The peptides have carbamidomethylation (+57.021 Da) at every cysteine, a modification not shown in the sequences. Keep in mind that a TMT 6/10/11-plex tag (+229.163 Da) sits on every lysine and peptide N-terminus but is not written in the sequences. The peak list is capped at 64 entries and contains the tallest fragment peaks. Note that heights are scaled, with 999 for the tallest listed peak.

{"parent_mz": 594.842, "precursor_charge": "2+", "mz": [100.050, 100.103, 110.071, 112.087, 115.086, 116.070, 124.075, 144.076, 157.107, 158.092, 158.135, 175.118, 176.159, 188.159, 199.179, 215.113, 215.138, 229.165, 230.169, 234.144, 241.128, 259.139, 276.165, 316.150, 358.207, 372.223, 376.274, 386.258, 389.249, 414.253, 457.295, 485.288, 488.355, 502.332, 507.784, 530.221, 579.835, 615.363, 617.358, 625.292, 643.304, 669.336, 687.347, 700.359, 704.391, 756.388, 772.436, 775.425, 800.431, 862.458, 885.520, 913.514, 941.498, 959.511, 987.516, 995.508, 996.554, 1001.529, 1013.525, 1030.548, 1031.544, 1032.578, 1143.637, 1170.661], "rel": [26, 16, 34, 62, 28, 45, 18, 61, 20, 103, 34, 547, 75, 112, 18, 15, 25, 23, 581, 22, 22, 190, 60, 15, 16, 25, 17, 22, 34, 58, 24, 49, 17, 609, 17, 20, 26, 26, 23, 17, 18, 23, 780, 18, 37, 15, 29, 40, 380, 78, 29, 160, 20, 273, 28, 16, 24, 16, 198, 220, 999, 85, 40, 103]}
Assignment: PSASDLITR
Confidence: 0.99
PTMs: only the fixed ones; Formula: C48[13C]4H90N13[15N]O17; Monoisotopic mass: 1187.6713 Da; Cleavages seen: 8 of 8; Source protein: Uncharacterized protein (NEMVEDRAFT_v1g238064, A7RGF1); Species: Nematostella vectensis; Termini: one end was not made by the enzyme
Annotation:
m/z 175.12: y1
m/z 276.17: y2
m/z 389.25: y3
m/z 502.33: y4
m/z 617.36: y5
m/z 704.39: y6
m/z 775.43: y7
m/z 862.46: y8
m/z 414.25: b2
m/z 485.29: b3
m/z 687.35: b5
m/z 800.43: b6
m/z 913.51: b7
m/z 157.11: y1-H2O
m/z 158.09: y1-NH3
m/z 259.14: y2-NH3
m/z 372.22: y3-NH3
m/z 669.34: b5-H2O
m/z 996.55: b8-H2O
m/z 386.26: a2
m/z 457.30: a3
m/z 772.44: a6
m/z 885.52: a7
m/z 215.14: internal-IT
m/z 316.15: internal-SDL
m/z 112.09: imm. R-NH3
m/z 230.17: tag ion

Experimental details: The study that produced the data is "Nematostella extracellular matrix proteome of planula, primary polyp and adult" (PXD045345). Sample origin: Nematostella vectensis. The sample: material: decellularized mesoglea (extracellular matrix). Proteins were cut into peptides with trypsin. Measurements were performed with Q Exactive as the instrument.